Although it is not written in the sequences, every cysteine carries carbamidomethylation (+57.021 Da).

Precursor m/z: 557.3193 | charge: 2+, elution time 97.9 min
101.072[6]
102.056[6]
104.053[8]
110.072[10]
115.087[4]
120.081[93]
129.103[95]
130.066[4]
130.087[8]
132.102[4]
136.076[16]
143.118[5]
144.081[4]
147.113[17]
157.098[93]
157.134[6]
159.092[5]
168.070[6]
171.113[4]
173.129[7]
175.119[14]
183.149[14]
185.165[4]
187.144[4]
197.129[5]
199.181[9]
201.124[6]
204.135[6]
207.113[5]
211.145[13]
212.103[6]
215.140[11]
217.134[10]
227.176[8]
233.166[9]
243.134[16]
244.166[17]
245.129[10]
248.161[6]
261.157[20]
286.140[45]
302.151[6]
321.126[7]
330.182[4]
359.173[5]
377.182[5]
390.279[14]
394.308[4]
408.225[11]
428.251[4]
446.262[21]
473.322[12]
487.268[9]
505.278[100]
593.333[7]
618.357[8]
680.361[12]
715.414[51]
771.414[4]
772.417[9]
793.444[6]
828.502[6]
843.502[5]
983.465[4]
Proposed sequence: (+43.01)-IEIPLPFGGK (confidence 99%)
Chemical formula: C53H84N12O14; Precursor error: +0.9 ppm; Explained intensity: 68%; Cleavages seen: 9 of 9; Organism: Homo sapiens; Stretches of unproven order: none
Peaks accounted for: 102.06 E immonium; 120.08 F immonium; 129.10 a1; 130.09 y1-NH3; 147.11 y1; 157.10 b1; 183.15 internal-IP-CO; 204.14 y2; 211.15 internal-IP; 215.14 internal-EI-CO; 217.13 internal-PF-CO; 243.13 internal-EI; 245.13 internal-PF; 261.16 y3; 286.14 b2; 302.15 internal-PFG; 359.17 internal-PFGG; 408.23 y4; 505.28 y5; 618.36 y6; 715.41 y7; 828.50 y8

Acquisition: The sample under study is from Homo sapiens. Protease used: trypsin. Fragmentation technique: HCD.